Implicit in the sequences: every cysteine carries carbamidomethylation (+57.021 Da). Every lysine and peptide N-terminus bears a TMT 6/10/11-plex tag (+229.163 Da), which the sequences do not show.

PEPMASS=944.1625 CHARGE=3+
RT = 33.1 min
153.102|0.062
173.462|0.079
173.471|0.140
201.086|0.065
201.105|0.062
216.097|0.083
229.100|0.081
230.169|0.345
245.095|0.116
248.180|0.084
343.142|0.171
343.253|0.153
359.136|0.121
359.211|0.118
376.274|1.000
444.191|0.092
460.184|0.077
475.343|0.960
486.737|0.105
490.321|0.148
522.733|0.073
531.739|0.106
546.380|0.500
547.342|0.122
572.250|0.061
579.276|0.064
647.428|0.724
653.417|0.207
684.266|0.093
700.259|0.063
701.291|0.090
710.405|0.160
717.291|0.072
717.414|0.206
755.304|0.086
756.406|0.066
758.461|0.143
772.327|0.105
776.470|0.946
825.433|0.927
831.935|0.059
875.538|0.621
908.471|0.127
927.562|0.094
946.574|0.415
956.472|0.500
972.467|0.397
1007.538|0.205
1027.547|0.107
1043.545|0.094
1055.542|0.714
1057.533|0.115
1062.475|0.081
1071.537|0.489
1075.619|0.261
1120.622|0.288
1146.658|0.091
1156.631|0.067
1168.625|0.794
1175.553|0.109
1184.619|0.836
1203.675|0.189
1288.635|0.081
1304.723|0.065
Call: LFGYDM[Oxidation]VLPMNTGAEAVETAVK [tentative, 60%] / LFGYDMVLPM[Oxidation]NTGAEAVETAVK [tentative, 40%]
Localization is not certain.
Protein match: Ornithine aminotransferase (CTHT_0070940, G0SFI4) | Protein's organism: Chaetomium thermophilum
Explained peaks (best match): 201.086: int(AE), 201.105: int(PM-CO), 216.097: int(NT), 229.100: int(PM), 230.169: intact tag, 343.142: int(PMN), 343.253: b1, 376.274: y1, 444.191: int(PMNT), 475.343: y2, 490.321: b2, 546.380: y3, 547.342: b3, 572.250: int(PMNTGA), 647.428: y4, 710.405: b4, 758.461: y5-H2O, 776.470: y5, 825.433: b5, 875.538: y6, 908.471: b6-CH4SO, 946.574: y7, 972.467: b6, 1007.538: b7-CH4SO, 1043.545: a7, 1071.537: b7, 1075.619: y8, 1120.622: b8-CH4SO, 1146.658: y9, 1156.631: a8, 1184.619: b8, 1203.675: y10, 1304.723: y11

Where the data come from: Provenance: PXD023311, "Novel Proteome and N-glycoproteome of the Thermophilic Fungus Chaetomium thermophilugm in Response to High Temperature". This sample is of Thermochaetoides thermophila origin. Recorded for this sample: strain: CGMCC 3.17990; material: mycelium; medium: CCM medium; time: 3 days growth; temperature: 30, 50 and 55 °C mixed in one TMT set; fraction: 5. Proteolysis was carried out with trypsin. Acquired on Q Exactive Plus with HCD.